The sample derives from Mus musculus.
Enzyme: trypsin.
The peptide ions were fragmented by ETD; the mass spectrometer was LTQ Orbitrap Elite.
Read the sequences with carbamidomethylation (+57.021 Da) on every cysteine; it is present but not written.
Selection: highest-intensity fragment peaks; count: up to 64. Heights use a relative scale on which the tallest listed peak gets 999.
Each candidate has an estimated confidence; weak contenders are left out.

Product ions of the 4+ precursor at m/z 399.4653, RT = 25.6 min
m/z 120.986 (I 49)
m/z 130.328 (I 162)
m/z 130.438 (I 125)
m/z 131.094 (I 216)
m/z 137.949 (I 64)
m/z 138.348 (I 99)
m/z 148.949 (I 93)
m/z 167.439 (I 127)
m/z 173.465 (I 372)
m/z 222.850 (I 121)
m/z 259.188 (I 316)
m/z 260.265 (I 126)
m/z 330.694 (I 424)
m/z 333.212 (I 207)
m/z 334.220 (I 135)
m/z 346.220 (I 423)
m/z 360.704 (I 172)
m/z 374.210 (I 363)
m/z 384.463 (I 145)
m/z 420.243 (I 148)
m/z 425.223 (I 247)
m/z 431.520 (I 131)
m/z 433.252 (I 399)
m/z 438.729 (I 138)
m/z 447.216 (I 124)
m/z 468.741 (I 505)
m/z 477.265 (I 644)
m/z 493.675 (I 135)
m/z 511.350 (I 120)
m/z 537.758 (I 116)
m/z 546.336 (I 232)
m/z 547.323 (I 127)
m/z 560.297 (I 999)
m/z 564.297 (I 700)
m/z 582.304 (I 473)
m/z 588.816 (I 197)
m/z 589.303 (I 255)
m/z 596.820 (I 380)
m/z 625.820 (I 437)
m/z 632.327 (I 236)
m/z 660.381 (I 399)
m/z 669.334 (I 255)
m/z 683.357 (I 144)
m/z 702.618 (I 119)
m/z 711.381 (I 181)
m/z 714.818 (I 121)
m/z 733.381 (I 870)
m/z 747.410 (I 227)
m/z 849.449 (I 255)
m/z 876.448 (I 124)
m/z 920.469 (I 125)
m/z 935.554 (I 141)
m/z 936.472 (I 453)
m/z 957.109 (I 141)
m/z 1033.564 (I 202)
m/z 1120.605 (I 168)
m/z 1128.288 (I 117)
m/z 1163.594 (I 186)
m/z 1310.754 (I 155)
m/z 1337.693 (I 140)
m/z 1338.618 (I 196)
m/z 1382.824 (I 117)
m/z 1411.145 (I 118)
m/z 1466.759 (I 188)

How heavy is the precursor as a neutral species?
(m/z − 1.00728) × 4 = 1593.832 Da.

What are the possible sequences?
{"TLTSGSRESNISSKK": "99%"}

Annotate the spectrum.
z1 131.094
z2 259.188
z3 346.220
z4 433.252
z5 546.336
z6 660.381
z6++ 330.694
z7 747.410
z7++ 374.210
z8 876.448
z8++ 438.729
z10++ 560.297
z12++ 632.327
c3 333.212
c4 420.243
c5 477.265
c6 564.297
c7++ 360.704
c8 849.449
c8++ 425.223
c9 936.472
c9++ 468.741
c11 1163.594
c11++ 582.304
c12++ 625.820
c13++ 669.334
c14++ 733.381
z9+H 1033.564

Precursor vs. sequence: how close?
The error is -0.1 ppm, given a calculated m/z of 399.4653.

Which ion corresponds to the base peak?
The peak at m/z 560.297 is the ion z10++, which here means the last 10 residues (SRESNISSKK), charge 2+.

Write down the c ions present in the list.
c3, c4, c5, c6, c7, c8, c9, c11, c12, c13 and c14.

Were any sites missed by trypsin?
Yes; the enzyme missed 2, after R7 and K14.